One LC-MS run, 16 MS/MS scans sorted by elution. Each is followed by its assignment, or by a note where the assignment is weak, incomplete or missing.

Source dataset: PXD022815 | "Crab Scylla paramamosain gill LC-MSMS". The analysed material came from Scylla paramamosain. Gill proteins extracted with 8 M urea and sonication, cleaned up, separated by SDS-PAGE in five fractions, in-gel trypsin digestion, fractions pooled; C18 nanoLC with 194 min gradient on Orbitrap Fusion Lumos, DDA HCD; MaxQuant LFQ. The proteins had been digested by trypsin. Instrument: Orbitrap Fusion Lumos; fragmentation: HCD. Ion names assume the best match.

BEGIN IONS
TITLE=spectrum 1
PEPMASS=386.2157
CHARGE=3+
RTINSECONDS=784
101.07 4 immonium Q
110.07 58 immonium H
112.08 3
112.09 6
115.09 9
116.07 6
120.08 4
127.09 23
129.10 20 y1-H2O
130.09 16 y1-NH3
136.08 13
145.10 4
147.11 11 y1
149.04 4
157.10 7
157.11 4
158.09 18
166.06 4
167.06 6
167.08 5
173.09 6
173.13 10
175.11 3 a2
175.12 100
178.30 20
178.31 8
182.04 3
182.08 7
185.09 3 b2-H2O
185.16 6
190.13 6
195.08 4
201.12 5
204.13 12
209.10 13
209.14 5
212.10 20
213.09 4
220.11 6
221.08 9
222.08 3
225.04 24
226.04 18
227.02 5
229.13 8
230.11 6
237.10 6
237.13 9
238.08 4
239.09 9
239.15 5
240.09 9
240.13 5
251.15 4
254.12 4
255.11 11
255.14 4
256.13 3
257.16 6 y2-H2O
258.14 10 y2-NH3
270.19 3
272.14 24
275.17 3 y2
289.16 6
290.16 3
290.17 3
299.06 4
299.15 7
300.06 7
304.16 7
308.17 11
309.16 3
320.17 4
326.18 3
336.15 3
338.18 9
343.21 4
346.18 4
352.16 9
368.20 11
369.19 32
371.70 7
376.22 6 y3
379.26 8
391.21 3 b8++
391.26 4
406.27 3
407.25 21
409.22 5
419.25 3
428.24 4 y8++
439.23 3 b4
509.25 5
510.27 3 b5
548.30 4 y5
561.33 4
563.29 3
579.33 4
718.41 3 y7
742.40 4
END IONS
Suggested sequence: TTVHAVTATQK - fairly high, 90%
Molecular formula: C49H85N15O17
Precursor neutral mass: 1155.625 Da

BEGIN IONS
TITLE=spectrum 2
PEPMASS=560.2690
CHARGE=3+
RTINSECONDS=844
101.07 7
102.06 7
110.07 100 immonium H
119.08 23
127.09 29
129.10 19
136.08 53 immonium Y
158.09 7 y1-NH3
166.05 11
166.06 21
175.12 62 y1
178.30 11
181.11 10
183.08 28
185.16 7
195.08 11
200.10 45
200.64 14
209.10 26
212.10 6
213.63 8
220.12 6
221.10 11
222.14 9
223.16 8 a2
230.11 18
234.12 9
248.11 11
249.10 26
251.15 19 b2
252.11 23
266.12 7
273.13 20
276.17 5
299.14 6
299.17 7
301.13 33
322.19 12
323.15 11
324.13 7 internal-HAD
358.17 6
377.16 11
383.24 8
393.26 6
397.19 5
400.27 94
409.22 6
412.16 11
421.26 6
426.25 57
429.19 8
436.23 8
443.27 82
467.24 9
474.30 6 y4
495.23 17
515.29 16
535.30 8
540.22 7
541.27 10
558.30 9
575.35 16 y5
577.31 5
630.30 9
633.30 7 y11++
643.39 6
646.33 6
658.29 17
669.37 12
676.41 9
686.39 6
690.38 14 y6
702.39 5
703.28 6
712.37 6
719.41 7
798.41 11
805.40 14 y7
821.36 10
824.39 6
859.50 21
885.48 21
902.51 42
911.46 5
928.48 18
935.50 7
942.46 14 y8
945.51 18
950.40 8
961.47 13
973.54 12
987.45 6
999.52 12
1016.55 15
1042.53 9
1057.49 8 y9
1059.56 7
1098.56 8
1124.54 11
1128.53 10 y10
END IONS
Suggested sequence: IHYHADHDDTVSIR - high, 99%
Molecular formula: C72H107N23O24
Precursor neutral mass: 1677.785 Da

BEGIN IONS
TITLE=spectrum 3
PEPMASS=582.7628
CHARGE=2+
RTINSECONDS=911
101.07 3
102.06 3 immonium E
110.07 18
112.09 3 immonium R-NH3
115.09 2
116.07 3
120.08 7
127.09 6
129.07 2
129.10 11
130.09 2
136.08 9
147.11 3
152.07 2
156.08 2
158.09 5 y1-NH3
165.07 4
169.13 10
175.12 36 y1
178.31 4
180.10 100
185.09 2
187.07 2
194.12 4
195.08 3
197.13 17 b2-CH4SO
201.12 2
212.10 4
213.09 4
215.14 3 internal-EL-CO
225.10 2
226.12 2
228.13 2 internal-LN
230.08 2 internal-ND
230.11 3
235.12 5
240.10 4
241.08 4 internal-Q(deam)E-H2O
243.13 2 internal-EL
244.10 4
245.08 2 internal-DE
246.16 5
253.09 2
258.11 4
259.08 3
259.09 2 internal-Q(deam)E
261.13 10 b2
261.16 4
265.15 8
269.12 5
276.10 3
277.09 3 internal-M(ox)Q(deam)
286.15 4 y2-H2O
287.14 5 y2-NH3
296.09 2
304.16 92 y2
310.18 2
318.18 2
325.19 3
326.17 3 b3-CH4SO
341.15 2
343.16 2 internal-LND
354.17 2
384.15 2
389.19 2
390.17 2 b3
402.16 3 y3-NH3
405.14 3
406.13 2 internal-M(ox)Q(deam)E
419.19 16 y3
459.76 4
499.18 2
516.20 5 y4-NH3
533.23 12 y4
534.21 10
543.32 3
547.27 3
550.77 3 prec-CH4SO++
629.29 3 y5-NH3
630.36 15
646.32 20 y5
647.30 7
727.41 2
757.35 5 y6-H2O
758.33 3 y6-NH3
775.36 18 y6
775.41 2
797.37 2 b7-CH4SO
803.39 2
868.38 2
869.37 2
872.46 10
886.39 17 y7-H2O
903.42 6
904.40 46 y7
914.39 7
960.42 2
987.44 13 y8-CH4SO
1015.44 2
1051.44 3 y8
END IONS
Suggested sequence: LM(ox)Q(deam)ELNDER - high, 99%
Molecular formula: C46H77N13O20S
Precursor neutral mass: 1163.511 Da

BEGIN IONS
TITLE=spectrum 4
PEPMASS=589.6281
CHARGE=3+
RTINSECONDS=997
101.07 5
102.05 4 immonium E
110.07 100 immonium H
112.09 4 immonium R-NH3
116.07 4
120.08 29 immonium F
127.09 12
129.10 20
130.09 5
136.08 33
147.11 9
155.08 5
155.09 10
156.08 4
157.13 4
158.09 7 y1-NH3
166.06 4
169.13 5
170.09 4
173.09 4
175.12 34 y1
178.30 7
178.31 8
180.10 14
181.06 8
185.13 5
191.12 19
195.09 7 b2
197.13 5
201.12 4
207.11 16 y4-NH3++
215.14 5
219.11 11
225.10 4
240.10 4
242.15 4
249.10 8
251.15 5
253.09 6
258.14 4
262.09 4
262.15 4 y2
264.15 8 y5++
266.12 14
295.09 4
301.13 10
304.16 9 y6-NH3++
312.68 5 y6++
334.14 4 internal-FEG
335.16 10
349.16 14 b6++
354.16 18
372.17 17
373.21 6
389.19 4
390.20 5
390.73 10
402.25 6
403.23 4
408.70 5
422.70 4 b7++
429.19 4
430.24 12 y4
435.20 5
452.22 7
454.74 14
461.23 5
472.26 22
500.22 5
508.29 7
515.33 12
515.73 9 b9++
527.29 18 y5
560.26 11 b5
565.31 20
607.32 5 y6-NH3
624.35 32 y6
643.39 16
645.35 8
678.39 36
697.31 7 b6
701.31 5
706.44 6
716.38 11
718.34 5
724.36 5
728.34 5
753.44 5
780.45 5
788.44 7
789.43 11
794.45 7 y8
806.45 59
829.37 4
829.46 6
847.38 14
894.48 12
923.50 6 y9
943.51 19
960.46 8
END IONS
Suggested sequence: HGLHDHFEGLPPPASR - high, 99%
Molecular formula: C79H115N25O22
Protein: Superoxide dismutase (O3P69_002814, A0AAW0UQL7)
Organism: Scylla paramamosain
Precursor neutral mass: 1765.862 Da

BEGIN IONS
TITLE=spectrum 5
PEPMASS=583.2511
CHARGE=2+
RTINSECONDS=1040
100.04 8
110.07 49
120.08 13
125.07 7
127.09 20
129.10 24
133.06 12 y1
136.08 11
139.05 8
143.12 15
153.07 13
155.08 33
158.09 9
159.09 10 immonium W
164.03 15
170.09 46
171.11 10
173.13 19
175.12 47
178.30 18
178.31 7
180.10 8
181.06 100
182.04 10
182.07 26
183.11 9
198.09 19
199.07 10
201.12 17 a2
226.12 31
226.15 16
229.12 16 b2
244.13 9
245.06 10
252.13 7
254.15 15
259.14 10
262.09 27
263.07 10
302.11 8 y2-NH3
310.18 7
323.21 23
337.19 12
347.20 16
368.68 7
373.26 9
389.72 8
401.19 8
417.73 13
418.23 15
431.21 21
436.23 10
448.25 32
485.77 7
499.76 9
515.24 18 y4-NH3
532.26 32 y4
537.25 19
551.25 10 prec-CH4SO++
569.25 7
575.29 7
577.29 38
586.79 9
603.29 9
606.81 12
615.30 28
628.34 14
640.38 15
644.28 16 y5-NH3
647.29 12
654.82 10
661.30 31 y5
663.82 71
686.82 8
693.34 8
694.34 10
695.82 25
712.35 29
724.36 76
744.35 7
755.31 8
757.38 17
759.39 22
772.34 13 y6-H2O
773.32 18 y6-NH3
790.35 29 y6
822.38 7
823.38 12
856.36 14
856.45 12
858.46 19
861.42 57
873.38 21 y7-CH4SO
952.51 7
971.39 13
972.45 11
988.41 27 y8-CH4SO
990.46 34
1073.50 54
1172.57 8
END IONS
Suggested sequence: LDM(ox)EEGRWN - fairly high, 90%
Molecular formula: C48H72N14O18S
Precursor neutral mass: 1164.488 Da

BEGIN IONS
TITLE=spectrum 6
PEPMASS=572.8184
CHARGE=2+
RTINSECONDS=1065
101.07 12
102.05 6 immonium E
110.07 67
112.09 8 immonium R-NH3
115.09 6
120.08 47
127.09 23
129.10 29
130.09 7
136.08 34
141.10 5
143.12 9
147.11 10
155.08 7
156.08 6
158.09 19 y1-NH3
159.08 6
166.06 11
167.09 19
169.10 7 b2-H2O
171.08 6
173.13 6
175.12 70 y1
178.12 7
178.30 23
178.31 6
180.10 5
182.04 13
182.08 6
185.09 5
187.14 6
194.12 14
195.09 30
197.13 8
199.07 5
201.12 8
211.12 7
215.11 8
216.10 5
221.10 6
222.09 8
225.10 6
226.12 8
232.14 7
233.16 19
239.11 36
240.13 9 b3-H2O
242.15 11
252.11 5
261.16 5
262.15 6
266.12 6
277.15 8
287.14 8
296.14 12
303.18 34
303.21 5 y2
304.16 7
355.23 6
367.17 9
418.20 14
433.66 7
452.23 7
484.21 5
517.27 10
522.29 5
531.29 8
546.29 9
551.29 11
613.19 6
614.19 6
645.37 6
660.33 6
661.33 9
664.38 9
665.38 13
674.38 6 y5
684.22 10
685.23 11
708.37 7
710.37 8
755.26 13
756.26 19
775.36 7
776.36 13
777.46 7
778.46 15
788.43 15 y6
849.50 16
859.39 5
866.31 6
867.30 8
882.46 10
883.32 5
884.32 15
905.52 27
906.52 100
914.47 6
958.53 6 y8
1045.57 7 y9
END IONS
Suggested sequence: VSAVNEIEKR - fairly high, 85%
Molecular formula: C48H85N15O17
Precursor neutral mass: 1143.622 Da

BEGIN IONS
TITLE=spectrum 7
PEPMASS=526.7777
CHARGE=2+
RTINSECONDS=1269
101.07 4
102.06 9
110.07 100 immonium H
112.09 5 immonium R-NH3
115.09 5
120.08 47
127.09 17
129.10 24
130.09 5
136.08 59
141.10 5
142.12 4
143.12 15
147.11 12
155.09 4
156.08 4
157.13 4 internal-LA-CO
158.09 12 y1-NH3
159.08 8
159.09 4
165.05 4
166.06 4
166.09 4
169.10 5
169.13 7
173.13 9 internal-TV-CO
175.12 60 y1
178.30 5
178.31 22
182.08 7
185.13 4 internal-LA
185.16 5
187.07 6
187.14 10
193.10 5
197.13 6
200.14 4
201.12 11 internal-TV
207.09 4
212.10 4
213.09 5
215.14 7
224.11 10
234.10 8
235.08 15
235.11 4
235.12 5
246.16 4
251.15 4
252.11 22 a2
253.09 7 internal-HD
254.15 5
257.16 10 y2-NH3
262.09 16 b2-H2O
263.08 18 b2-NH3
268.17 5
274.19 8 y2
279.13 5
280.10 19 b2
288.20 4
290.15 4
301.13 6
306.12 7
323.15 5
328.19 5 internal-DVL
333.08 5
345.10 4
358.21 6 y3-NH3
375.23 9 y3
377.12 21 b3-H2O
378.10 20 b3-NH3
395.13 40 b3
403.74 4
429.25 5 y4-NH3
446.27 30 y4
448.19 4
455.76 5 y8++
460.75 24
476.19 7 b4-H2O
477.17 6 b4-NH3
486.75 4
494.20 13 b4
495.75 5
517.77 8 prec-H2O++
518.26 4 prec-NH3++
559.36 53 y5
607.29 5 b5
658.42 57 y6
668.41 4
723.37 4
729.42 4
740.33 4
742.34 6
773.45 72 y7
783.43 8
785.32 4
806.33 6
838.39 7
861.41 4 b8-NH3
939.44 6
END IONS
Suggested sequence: (fo)-NHDVLATVR - fairly high, 90%
Molecular formula: C44H73N15O15
Protein: Tyrosinase copper-binding domain-containing protein (O3P69_015327, A0AAW0T6A2)
Organism: Scylla paramamosain
Precursor neutral mass: 1051.541 Da

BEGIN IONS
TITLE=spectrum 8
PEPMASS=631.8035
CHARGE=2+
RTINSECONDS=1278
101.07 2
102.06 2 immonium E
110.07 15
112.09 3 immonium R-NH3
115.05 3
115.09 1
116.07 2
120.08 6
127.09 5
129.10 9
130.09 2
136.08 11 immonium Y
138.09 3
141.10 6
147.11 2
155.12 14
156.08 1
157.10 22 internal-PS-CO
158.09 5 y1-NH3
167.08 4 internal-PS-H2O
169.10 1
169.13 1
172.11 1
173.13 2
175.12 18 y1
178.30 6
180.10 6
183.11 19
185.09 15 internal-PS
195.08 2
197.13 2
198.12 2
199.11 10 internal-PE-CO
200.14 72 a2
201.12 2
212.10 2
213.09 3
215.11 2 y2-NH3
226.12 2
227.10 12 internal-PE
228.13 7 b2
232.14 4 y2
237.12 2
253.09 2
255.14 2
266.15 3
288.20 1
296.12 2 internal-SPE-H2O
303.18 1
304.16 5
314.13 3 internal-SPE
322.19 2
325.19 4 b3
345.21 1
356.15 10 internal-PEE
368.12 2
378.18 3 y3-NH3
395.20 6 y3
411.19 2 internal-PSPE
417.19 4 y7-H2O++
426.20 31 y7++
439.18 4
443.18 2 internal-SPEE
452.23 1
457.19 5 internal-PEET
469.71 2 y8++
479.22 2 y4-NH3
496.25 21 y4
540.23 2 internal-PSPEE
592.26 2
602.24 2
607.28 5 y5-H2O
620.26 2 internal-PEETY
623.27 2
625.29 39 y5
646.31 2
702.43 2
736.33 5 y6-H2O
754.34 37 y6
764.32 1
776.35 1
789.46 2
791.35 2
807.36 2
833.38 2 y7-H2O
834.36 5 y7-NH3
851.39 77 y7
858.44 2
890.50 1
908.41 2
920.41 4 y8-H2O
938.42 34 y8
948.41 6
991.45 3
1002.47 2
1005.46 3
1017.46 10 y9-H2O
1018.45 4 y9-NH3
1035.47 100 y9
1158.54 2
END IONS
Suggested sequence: NLPSPEETYGR - high, 99%
Molecular formula: C54H83N15O20
Protein: Rab GDP dissociation inhibitor (O3P69_000080, A0AAW0UXG0)
Organism: Scylla paramamosain
Precursor neutral mass: 1261.592 Da

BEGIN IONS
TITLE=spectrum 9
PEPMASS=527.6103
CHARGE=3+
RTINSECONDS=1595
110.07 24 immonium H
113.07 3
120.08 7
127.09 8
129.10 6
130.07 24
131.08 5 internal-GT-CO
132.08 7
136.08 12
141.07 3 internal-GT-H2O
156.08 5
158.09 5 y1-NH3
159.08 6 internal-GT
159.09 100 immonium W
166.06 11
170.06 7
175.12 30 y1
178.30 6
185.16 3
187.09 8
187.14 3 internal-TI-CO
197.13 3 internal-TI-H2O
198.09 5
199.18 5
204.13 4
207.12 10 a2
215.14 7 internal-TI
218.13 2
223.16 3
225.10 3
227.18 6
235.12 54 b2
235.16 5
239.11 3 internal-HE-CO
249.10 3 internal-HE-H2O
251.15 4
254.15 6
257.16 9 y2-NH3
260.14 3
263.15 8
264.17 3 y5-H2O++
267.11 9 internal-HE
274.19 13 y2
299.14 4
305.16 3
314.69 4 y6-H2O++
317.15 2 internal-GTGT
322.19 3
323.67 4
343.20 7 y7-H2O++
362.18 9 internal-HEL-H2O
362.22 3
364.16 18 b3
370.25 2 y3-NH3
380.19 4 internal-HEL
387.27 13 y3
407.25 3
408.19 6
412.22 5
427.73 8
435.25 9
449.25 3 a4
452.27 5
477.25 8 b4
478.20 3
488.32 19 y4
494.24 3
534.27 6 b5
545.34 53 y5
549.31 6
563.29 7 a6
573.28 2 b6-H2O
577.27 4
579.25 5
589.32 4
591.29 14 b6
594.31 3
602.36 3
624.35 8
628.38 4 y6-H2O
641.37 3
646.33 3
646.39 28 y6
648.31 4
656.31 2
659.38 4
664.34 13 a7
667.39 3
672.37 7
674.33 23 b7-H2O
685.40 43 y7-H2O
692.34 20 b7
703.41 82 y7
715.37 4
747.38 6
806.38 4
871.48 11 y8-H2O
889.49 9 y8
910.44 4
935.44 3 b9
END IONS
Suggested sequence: PHELGGTWGTGTIVR - high, 99%
Molecular formula: C70H109N21O21
Protein: Chitin-binding type-4 domain-containing protein (O3P69_002488, A0AAW0UNA1)
Organism: Scylla paramamosain
Precursor neutral mass: 1579.809 Da

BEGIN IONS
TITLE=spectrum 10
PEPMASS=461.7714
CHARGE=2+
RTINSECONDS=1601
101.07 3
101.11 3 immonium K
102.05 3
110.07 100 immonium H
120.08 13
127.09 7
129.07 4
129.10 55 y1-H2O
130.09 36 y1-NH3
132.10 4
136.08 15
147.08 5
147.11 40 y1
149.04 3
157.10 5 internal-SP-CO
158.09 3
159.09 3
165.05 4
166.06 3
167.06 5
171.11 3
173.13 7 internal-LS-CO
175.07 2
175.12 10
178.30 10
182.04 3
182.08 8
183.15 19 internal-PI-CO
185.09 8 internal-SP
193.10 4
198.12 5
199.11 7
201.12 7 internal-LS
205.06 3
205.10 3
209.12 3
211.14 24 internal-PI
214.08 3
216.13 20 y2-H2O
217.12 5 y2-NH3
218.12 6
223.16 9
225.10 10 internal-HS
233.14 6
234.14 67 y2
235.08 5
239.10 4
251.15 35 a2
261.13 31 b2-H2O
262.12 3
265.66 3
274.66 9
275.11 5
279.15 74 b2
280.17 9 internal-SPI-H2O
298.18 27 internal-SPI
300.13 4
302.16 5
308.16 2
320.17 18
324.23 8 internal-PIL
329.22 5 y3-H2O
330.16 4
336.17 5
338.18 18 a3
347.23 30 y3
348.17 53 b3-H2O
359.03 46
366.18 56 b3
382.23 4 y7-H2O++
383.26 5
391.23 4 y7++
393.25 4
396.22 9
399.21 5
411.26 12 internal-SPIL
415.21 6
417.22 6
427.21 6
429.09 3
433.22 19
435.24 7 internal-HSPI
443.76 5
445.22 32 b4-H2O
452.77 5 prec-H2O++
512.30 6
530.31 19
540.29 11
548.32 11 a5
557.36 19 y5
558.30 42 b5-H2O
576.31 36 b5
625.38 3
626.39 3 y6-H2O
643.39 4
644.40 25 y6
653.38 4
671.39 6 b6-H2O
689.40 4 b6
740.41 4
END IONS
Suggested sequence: (fo)-IHSPILSK - fairly high, 90%
Molecular formula: C42H71N11O12
Precursor neutral mass: 921.528 Da

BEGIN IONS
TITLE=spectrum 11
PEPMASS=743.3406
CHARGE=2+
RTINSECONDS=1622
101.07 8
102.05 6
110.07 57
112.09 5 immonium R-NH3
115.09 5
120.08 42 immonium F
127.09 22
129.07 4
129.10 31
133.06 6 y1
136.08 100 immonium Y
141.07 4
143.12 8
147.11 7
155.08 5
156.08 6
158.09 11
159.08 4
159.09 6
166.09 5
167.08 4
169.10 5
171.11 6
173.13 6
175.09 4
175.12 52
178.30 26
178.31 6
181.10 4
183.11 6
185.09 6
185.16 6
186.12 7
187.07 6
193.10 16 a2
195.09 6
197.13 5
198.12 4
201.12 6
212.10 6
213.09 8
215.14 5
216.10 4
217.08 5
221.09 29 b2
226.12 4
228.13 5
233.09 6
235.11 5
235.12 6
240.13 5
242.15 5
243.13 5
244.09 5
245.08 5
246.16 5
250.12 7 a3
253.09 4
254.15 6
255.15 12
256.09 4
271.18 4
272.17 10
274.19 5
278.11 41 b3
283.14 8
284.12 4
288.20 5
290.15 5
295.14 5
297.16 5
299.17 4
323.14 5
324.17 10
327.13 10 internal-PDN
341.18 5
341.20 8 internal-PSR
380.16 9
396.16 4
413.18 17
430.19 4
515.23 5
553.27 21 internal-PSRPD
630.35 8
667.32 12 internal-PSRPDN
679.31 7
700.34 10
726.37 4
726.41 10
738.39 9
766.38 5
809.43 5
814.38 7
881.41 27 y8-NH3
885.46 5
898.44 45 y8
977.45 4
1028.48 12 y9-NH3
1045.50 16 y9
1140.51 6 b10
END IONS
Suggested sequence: YGGYFPSRPDNVN - high, 99%
Molecular formula: C67H92N18O21
Precursor neutral mass: 1484.667 Da

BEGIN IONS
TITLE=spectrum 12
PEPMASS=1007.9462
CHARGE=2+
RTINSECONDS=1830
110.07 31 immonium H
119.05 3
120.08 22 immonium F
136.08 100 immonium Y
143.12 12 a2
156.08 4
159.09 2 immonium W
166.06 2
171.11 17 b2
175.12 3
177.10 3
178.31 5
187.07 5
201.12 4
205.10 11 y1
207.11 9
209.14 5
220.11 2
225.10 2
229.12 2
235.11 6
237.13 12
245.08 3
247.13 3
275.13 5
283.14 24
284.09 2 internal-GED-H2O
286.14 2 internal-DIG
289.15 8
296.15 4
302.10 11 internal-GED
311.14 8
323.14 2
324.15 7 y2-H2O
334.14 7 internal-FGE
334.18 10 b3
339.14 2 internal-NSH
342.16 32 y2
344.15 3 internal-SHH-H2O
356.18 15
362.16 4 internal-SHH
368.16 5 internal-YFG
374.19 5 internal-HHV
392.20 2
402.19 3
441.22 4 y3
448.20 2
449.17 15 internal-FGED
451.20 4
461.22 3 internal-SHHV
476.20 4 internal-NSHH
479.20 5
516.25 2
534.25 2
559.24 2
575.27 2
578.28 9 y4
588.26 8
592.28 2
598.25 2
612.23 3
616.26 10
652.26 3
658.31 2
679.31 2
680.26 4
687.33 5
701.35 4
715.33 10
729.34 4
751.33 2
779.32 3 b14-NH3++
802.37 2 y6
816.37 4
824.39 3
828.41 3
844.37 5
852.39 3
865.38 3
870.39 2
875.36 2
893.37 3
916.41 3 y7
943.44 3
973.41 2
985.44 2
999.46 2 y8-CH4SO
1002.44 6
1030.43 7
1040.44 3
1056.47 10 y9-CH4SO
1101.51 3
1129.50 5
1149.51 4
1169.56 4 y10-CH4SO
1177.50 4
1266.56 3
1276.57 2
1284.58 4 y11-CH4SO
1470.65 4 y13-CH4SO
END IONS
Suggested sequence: VAYFGEDIGM(ox)NSHHVHW - high, 99%
Molecular formula: C91H123N25O26S
Precursor neutral mass: 2013.878 Da

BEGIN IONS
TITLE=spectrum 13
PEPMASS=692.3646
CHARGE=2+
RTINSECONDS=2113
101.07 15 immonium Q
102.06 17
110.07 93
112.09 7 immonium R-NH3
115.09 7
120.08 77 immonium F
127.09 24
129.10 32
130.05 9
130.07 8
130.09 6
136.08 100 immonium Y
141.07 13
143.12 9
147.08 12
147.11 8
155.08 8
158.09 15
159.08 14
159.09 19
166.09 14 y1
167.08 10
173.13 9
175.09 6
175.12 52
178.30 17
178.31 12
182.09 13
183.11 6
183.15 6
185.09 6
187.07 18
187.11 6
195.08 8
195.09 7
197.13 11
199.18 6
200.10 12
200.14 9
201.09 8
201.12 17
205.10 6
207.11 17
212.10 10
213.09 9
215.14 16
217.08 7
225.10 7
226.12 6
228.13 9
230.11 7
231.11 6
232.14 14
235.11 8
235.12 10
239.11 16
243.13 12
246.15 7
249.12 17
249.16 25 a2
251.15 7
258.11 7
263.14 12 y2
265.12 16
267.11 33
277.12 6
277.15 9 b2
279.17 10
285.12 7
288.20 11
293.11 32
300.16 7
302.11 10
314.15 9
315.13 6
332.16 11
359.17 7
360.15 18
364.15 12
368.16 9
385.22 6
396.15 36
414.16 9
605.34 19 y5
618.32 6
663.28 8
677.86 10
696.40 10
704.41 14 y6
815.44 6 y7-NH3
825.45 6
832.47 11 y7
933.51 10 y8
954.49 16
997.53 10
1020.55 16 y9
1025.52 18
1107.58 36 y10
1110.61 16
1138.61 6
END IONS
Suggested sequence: LYSSTQVSVRPF - fairly high, 95%
Molecular formula: C63H98N16O19
Protein: Dolichyl-diphosphooligosaccharide--protein glycosyltransferase 48 kDa subunit (O3P69_008365, A0AAW0SKQ4)
Organism: Scylla paramamosain
Precursor neutral mass: 1382.715 Da

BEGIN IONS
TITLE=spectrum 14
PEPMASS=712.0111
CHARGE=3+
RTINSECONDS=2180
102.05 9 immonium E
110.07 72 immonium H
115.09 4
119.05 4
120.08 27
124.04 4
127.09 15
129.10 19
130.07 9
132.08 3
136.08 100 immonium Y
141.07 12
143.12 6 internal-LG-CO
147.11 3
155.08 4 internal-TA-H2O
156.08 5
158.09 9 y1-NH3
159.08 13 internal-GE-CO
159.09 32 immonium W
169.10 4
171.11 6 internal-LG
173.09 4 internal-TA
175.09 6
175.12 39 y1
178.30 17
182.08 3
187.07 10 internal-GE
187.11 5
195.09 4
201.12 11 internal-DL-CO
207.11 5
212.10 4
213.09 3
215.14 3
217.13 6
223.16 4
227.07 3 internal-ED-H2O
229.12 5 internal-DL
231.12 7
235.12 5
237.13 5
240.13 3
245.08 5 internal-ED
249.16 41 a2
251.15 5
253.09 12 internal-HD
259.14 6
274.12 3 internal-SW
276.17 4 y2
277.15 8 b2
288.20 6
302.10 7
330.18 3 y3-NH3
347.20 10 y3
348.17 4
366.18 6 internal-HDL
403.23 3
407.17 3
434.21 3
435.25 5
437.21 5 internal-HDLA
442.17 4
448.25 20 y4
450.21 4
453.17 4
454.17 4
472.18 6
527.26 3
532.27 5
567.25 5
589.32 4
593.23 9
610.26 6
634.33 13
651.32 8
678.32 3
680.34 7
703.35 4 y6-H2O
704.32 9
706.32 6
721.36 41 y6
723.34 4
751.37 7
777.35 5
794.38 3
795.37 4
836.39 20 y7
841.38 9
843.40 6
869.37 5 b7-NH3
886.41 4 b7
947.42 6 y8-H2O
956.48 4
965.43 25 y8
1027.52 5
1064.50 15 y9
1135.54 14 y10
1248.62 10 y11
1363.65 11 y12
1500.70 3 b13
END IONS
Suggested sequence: YLGEK(carb)HDLAVEDSWTATR - medium, 75% or (carb)-YLGEKHDLAVEDSWTATR - very low, 10%
Protein: glutathione transferase (O3P69_001317, A0AAW0URR1)
Organism: Scylla paramamosain
Precursor neutral mass: 2133.011 Da

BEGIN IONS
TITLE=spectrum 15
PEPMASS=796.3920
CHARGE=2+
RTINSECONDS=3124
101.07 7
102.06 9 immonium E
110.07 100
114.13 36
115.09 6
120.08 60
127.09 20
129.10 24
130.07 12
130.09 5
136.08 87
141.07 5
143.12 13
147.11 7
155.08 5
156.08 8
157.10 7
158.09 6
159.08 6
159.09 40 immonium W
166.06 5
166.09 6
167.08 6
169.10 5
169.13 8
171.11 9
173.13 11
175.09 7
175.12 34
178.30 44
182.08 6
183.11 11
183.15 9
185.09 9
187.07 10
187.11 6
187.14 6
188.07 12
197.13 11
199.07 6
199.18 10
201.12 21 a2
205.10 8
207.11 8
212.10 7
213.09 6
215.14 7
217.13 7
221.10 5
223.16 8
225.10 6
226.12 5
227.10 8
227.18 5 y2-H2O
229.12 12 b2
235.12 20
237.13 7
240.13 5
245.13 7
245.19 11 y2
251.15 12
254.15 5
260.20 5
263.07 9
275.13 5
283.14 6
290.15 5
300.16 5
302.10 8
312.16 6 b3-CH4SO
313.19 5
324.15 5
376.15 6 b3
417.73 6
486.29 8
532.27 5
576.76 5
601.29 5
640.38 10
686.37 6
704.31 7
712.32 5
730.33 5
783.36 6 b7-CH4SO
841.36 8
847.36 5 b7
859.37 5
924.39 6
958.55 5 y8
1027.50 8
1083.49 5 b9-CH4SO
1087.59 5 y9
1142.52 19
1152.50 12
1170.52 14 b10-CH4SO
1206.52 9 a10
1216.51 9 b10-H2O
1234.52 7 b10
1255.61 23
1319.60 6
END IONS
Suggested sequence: LDM(ox)EEGRWNSILL - medium, 75%
Precursor neutral mass: 1590.769 Da

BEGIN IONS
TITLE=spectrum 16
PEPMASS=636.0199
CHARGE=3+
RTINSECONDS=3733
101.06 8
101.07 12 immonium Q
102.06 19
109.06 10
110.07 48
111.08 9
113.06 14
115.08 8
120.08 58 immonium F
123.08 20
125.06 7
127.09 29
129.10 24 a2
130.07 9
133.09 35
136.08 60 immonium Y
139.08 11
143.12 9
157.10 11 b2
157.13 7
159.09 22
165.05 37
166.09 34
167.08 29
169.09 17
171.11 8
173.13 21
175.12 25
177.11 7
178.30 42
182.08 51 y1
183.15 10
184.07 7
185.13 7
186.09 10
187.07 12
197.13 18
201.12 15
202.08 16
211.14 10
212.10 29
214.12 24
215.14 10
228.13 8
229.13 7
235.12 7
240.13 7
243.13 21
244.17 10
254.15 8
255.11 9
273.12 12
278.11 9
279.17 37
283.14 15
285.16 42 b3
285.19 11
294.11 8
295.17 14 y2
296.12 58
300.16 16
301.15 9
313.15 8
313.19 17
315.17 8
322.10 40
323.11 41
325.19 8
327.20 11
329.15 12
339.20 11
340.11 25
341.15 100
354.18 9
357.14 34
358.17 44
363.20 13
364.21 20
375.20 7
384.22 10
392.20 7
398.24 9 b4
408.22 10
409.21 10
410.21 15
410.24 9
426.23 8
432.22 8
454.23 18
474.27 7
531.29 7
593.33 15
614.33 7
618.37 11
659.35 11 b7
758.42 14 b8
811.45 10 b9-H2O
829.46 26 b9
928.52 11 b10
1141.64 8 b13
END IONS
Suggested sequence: VGQIGFGVAVVGGVVNSALY - high, 98%
Molecular formula: C88H140N22O25
Precursor neutral mass: 1905.038 Da